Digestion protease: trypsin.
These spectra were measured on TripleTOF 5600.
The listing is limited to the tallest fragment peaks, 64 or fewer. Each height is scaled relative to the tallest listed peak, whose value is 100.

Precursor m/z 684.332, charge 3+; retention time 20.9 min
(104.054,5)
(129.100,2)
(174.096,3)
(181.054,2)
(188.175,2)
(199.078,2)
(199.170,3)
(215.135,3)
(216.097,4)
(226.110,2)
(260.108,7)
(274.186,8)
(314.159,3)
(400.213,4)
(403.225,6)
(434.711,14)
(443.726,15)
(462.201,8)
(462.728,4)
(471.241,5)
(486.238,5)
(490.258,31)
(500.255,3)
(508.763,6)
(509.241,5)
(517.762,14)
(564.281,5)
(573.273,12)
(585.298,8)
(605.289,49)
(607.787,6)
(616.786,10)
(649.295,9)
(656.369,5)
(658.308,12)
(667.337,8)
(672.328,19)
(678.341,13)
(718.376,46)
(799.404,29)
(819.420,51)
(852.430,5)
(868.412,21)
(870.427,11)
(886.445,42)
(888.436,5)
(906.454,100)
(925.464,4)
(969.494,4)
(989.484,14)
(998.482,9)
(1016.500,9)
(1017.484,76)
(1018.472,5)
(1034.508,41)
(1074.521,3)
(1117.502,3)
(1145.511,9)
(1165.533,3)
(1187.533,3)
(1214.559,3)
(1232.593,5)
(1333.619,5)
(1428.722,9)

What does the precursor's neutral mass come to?
With 1.00728 as the proton mass, (m/z − 1.00728) × 3 = 2049.974 Da.

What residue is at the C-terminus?
The residue is arginine (R).

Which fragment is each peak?
y2 +VR (274.19) | y3 +E (403.23) | y4 +S (490.26) | y5 +D (605.29) | y6 +L (718.38) | y7 +T (819.42) | y8 +S (906.45) | y9 +Q (1034.51) | y9^2 (517.76) | y10 +M (1165.53) | y16^2 (925.46) | b4 (486.24) | b7 +VVD (799.40) | b7^2 (400.21) | b8 +S (886.45) | b8^2 (443.73) | b9 +M (1017.48) | b9^2 (509.24) | b10^2 +Q (573.27) | b11 +S (1232.59) | b11^2 (616.79) | b12 +T (1333.62) | y8-H2O (888.44) | y9-H2O (1016.50) | y9-H2O^2 (508.76) | y15-H2O^2 (852.43) | b8-H2O (868.41) | b8-H2O^2 (434.71) | b11-H2O (1214.56) | b11-H2O^2 (607.79) | b12-H2O^2 (658.31) | a9 (989.48) | p-H2O^3 (678.34) | int(SQ) (216.10) | int(MQ) (260.11) | imm M (104.05)

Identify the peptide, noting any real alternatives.
NSQRVVDSMQSTLDSEVR
Match confidence: high
Next best: none

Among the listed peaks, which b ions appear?
b4, b7, b8, b9, b10, b11 and b12.

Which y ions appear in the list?
y2, y3, y4, y5, y6, y7, y8, y9, y10 and y16.

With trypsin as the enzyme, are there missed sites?
1; cleavage was missed after R4.

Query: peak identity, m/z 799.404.
The ion observed at m/z 799.404 is b7. It represents the first 7 residues (NSQRVVD), charge 1+.